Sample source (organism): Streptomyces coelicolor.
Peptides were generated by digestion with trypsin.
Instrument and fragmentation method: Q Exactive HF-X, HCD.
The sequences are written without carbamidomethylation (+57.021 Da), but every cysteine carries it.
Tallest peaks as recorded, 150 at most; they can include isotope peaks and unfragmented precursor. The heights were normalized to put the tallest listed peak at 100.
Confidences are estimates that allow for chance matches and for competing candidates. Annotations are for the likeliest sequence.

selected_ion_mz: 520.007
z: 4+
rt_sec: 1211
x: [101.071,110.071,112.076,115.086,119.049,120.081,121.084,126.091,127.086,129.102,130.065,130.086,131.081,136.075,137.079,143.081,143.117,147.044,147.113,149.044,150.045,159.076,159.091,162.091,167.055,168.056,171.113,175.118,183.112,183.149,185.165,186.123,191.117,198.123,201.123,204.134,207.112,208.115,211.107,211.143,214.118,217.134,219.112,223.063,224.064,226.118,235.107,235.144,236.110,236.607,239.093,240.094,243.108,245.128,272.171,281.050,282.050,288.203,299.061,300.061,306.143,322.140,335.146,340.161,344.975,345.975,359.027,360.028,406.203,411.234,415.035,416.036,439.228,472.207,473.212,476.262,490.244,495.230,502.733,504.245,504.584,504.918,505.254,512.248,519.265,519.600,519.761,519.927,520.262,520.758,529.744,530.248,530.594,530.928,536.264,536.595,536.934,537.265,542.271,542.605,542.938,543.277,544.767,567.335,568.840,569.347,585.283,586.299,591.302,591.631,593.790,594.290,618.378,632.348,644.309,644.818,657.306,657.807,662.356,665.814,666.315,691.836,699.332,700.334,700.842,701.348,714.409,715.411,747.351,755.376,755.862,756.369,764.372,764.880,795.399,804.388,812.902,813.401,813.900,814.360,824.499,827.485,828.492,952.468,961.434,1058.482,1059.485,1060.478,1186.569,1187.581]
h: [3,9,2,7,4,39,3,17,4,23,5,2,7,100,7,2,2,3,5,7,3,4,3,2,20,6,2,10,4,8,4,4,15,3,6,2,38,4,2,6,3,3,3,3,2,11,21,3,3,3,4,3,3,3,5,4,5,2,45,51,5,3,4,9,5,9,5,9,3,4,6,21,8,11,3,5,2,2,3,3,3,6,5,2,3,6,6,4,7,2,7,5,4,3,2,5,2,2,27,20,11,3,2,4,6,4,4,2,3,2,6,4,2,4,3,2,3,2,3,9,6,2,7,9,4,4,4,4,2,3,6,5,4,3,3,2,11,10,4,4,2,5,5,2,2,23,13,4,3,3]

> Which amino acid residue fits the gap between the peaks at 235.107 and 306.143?
With a residue mass of 71.037, alanine (A) matches the gap of 71.036.

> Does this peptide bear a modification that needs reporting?
No modifications to list.

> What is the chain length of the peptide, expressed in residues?
17 amino acid residues.

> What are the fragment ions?
immonium Q 101.071
immonium H 110.071
int(AA-CO) 115.086
immonium F 120.081
immonium F 13C 121.084
immonium Y 136.075
immonium Y 13C 137.079
int(AA) 143.081
y1 175.118
int(NV-CO) 186.123
int(AF-CO) 191.117
int(PQ-CO) 198.123
a2 207.112
a2 13C 208.115
int(NV) 214.118
int(FP-CO) 217.134
int(AF) 219.112
int(PQ) 226.118
b2 235.107
b2 13C 236.110
y3²⁺ 236.607
int(QN) 243.108
int(FP) 245.128
b3 306.143
y2 335.146
int(PQN) 340.161
int(PQNV) 439.228
y3 472.207
y3 13C 473.212
y8²⁺ 529.744
y8²⁺ 13C 530.248
y13³⁺ 542.271
y13³⁺ 13C 542.605
y13³⁺ 13C2 542.938
y13³⁺ 13C3 543.277
y9²⁺ 593.790
y9²⁺ 13C 594.290
y11-NH3²⁺ 691.836
y5 699.332
y12-H2O²⁺ 755.376
y12-NH3²⁺ 755.862
y12-NH3²⁺ 13C 756.369
y12²⁺ 764.372
y12²⁺ 13C 764.880
y13-NH3²⁺ 804.388
y13²⁺ 812.902
y13²⁺ 13C 813.401
y13²⁺ 13C2 813.900
y6 814.360
y7 961.434
y8 1058.482
y8 13C 1059.485
y9 1186.569
y9 13C 1187.581

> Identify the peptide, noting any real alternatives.
YAAFPQNVKPFDNIHCR
ID confidence: very strong, 99%

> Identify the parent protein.
Oligopeptide-binding lipoprotein (SCO5477, O86572), residues 339 to 355.

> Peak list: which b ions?
b2 and b3.

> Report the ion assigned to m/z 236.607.
m/z 236.607, ion y3²⁺, the last 3 residues (HCR), charge 2+.